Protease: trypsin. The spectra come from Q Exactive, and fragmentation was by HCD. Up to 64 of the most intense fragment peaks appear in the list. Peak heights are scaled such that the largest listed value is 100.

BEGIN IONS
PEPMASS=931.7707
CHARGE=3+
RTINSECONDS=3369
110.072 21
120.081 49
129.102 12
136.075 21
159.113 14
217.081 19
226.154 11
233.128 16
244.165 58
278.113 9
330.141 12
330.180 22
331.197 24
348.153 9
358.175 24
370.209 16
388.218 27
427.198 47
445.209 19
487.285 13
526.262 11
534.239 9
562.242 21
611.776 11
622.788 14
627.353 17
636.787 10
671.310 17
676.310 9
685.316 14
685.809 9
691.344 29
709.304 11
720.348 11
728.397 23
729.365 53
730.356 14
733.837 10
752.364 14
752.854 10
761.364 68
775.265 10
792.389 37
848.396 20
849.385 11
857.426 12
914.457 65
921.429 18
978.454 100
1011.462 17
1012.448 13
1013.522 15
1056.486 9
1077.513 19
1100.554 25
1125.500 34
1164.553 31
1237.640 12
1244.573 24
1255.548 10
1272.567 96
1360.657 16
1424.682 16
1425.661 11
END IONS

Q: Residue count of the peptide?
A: Number of residues: 25.

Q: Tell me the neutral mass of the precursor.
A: M = (m/z − 1.00728) × 3 = 2792.290 Da.

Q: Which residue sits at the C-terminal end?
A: Lysine, written K.

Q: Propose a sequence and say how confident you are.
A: {"TDSFLFHYNFPPYSVGETGM(ox)VGSPK": "99%"}

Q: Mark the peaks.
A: 244.165 = y2, 331.197 = y3, 388.218 = y4, 487.285 = y5, 691.344 = y7, 792.389 = y8, 921.429 = y9, 978.454 = y10, 1077.513 = y11, 1164.553 = y12, 1424.682 = y14, 761.364 = y15^2+, 217.081 = b2, 848.396 = b7, 1011.462 = b8, 1125.500 = b9, 1272.567 = b10, 636.787 = b10^2+, 685.316 = b11^2+, 733.837 = b12^2+, 129.102 = y1-18, 226.154 = y2-18, 370.209 = y4-18, 914.457 = y10-64, 1013.522 = y11-64, 1100.554 = y12-64, 729.365 = y15-64^2+, 752.364 = y15-18^2+, 752.854 = y15-17^2+, 1255.548 = b10-17, 676.310 = b11-18^2+, 1244.573 = a10, 278.113 = int YN, 330.141 = int PYS-18, 348.153 = int PYS, 358.175 = int PPY, 445.209 = int PPYS, 562.242 = int FHYN, 110.072 = imm H, 120.081 = imm F, 136.075 = imm Y

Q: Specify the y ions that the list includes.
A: y2, y3, y4, y5, y7, y8, y9, y10, y11, y12, y14 and y15.

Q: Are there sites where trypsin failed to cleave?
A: No missed sites.

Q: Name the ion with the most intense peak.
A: At m/z 978.454 the ion is y10, which denotes the last 10 residues (GETGMVGSPK), charge 1+.